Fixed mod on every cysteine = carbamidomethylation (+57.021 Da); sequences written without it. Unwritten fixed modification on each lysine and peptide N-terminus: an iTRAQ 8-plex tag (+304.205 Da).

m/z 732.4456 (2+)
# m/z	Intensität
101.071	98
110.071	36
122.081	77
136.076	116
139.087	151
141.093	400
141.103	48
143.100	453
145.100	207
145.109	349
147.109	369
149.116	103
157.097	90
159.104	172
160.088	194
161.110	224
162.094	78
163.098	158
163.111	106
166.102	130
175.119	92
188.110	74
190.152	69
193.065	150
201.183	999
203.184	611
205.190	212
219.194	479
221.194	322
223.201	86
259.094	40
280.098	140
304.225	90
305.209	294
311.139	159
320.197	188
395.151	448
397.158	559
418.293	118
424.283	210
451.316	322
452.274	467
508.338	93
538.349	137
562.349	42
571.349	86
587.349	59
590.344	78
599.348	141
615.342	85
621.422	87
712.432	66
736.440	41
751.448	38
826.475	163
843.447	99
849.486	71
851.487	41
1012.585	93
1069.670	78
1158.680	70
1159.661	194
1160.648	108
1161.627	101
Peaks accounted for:
136.076 → immonium Y
305.209 → whole tag
424.283 → a1
451.316 → y1
452.274 → b1
508.338 → y2
587.349 → a2
615.342 → b2
621.422 → y3
736.440 → y4
843.447 → b4
1012.585 → y6
Ranked matches:
1) FYLDLGK [90%]
Chemical formula: C56[13C]14H110N14[15N]2O17 | Calculated monoisotopic mass: 1462.8645 Da | Cleavages seen: 6 of 6 | From protein: Tritium exchange subunit (MAE_45040, B0JTM3) | Position in protein: 223-229

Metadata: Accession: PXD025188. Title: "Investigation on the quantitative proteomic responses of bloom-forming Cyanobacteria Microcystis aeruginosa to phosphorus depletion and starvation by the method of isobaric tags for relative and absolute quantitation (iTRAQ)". The sample material stems from Microcystis aeruginosa. Sample details: strain: FACHB-905; material: cells; medium: BG-11 with varied phosphorus; time: 7 days; mixed conditions: phosphorus 5.4 mg/L (2 replicates), 0.054 mg/L (3 replicates), 0 mg/L (3 replicates); fraction: SCX fraction 8. Proteolytic enzyme: trypsin. Which instrument and fragmentation? Q Exactive HF and HCD.